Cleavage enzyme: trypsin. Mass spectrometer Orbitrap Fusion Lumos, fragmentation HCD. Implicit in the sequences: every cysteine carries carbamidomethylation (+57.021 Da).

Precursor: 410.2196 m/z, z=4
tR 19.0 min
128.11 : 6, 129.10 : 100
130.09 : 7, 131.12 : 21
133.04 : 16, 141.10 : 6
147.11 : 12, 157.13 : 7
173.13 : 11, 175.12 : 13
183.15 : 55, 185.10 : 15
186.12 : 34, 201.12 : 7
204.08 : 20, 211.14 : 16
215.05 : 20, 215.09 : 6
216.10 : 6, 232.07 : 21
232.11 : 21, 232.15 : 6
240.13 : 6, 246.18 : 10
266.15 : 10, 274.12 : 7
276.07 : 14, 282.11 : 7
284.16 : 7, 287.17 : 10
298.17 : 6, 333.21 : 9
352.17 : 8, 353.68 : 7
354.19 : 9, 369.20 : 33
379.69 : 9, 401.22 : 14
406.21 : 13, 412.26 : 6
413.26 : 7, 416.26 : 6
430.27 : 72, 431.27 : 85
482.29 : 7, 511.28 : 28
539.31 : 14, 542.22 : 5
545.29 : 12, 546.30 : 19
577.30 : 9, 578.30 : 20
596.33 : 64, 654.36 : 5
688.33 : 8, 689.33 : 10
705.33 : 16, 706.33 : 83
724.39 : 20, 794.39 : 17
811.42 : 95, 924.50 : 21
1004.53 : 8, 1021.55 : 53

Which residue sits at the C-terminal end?
R = arginine.

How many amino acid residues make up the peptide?
A total of 16 residues.

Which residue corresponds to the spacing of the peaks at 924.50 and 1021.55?
The gap amounts to 97.05; the matching residue is proline (P) at residue mass 97.05.

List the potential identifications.
ACVTGKPISQGGIHGR (99%)

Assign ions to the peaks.
imm. C(cam) at 133.04 | y1 at 175.12 | y3^2 at 185.10 | a2 at 204.08 | b2 at 232.07 | int(TGK) at 287.17 | int(PIS) at 298.17 | y3-NH3 at 352.17 | y7-NH3^2 at 354.19 | y3 at 369.20 | y8^2 at 406.21 | y4 at 482.29 | y10^2 at 511.28 | y5 at 539.31 | y6 at 596.33 | y13^2 at 654.36 | y7 at 724.39 | y8-NH3 at 794.39 | y8 at 811.42 | y9 at 924.50 | y10-NH3 at 1004.53 | y10 at 1021.55

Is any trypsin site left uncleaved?
Zero.

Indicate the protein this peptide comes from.
Glutamate dehydrogenase 1, mitochondrial (Glud1, P26443), residues 253 to 268.